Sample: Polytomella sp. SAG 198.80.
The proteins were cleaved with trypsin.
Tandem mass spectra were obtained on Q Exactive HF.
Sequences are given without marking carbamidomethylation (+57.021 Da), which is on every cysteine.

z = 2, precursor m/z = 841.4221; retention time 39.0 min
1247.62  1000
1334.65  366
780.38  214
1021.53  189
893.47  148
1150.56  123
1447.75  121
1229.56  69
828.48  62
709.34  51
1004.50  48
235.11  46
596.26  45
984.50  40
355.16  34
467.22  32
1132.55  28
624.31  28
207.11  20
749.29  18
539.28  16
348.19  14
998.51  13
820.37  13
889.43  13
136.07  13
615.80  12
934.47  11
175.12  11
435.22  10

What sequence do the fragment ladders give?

The precursor at m/z 841.4221, charge 2+, has a neutral mass of 1680.830 Da.

y series, C-terminal end first, starting from the mass of water plus a proton (19.018):
y1 175.12: +156.10 = R
y3 467.22: +292.10 = a gap (could be E + Y, in either order)
y4 596.26: +129.04 = E
y5 709.34: +113.08 = L/I
y6 780.38: +71.04 = A
y7 893.47: +113.09 = L/I
y8 1021.53: +128.06 = Q
y9 1150.56: +129.03 = E
y10 1247.62: +97.06 = P
y11 1334.65: +87.03 = S
y12 1447.75: +113.10 = L/I
Spacing between the final y ion and MH+: 234.09 = a gap (could be A + Y, or F + S, or M(+15.99) + S, in either order)

b fragments, read from the N-terminus, starting with one proton (1.007):
b2 235.11: +234.10 = a gap (could be A + Y, or F + S, or H + P, in either order)
b3 348.19: +113.08 = L/I
b4 435.22: +87.03 = S

Reading, N- to C-terminus: <234.10>LSPEQLALE<292.10>R (unresolved stretches are given as masses). Each L may be isoleucine.

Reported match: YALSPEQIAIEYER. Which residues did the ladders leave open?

Gap 234.10 -> YA (234.100)
Gap 292.10 -> YE (292.106)
Calculated mass 1680.836 Da; observed 1680.830 Da.

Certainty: confident
Marked peaks: immonium Y (136.07), y1 (175.12), a2 (207.11), b2 (235.11), b3 (348.19), internal PEQ (355.16), b4 (435.22), y3 (467.22), internal PEQIA (539.28), y4 (596.26), y10-NH3^2 (615.80), y10^2 (624.31), y5 (709.34), y6 (780.38), y7 (893.47), y8-NH3 (1004.50), y8 (1021.53), y9-H2O (1132.55), y9 (1150.56), y10 (1247.62), y11 (1334.65), y12 (1447.75)